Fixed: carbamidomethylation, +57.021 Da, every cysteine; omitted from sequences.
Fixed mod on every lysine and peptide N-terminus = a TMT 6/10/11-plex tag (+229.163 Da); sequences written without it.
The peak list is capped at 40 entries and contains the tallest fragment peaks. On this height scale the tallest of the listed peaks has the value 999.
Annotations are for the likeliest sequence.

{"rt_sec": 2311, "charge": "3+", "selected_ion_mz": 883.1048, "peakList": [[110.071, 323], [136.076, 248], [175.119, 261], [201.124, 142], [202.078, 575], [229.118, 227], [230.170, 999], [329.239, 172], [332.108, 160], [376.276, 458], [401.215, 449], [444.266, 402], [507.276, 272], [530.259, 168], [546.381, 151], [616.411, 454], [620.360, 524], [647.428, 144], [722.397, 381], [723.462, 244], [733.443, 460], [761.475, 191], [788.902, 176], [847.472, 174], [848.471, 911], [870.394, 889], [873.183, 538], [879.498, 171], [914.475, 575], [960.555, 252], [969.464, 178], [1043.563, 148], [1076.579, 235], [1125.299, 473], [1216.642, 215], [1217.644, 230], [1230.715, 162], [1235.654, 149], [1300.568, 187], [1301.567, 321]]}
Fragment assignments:
- 175.12: y1+ +R
- 401.22: y3+ +PE
- 530.26: y4+ +E
- 870.39: y7+ +PNE
- 969.46: y8+ +V
- 1300.57: y11+ +TDD
- 507.28: b2+ +NY
- 620.36: b3+ +L
- 733.44: b4+ +I
- 848.47: b5+ +D
- 1076.58: b7+ +ID
- 1216.64: b9-H2O+
- 332.11: int TDD
- 136.08: imm Y
- 230.17: tag ion
- 1217.64: b9-H2O+ isotope
Call: NYLIDIDGTITDDVPNEEPER
Conf.: firm, 99%
Mods: only the fixed ones
Chemical formula: C111[13C]4H180N27[15N]O43
Monoisotopic mass: 2646.2864 Da
Error: +2.3 ppm
Share of listed intensity explained: 48%
Measured neutral mass: 2646.293 Da

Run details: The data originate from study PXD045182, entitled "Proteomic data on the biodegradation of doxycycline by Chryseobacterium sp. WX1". The material is from Chryseobacterium sp. P567. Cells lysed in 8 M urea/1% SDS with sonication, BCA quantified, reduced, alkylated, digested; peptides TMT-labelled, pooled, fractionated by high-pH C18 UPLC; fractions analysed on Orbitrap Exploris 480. Experimental condition: strain: WX1; material: cells; time: 24 h; medium: doxycycline degradation medium. The proteins underwent trypsin digestion. Mass spectrometer: Orbitrap Exploris 480. Fragmentation method: HCD.